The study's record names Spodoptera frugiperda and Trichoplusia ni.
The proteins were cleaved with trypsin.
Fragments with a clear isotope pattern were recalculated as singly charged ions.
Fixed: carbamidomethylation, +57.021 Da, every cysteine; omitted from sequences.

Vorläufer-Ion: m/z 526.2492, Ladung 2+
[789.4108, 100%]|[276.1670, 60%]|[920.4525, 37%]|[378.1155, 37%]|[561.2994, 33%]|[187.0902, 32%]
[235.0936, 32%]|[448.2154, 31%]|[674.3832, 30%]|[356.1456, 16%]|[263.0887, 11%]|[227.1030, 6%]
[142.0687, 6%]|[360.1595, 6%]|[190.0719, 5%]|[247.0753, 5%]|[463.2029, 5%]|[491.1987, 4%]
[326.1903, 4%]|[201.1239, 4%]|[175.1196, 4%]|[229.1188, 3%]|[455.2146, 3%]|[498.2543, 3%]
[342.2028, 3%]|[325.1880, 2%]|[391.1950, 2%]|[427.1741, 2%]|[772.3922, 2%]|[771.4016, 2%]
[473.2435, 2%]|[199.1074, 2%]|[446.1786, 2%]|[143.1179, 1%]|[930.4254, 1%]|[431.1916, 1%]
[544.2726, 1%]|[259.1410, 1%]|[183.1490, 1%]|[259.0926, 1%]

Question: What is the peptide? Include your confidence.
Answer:
#1 MMDLLGDTR, confident, 99%

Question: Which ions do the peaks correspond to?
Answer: y1 175.1196 | int(DL-CO) 201.1239 | int(DL) 229.1188 | a2 235.0936 | int(MD) 247.0753 | y2-NH3 259.1410 | b2 263.0887 | y2 276.1670 | int(DLL) 342.2028 | int(MDL) 360.1595 | b3 378.1155 | y3 391.1950 | y4-NH3 431.1916 | y4 448.2154 | a4 463.2029 | int(MDLL) 473.2435 | b4 491.1987 | y5-NH3 544.2726 | y5 561.2994 | y6 674.3832 | y7-H2O 771.4016 | y7 789.4108 | y8 920.4525

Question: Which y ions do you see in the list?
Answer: y1, y2, y3, y4, y5, y6, y7 and y8.

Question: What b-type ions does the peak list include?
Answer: b2, b3 and b4.

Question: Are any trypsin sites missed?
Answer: None.

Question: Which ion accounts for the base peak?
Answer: For m/z 789.4108, the assignment is y7: the last 7 residues (DLLGDTR), charge 1+.